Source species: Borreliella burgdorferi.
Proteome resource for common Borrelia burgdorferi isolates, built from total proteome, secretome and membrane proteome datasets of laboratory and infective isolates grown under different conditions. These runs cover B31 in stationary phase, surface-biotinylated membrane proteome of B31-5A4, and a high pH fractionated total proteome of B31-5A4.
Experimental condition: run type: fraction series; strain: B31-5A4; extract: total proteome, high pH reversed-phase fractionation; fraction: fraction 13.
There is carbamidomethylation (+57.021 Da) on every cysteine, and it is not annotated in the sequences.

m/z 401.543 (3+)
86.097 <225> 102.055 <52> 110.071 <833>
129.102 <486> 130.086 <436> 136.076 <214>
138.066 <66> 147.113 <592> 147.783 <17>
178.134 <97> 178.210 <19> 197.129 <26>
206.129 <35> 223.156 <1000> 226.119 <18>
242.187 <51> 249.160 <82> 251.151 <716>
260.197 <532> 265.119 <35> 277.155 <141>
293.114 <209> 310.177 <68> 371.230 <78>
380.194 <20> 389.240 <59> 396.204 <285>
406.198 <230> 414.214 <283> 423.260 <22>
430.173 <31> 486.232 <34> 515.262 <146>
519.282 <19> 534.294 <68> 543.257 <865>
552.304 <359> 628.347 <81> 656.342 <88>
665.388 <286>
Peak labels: no assignments
Best candidate: no confident match
Observed mass: 1201.607 Da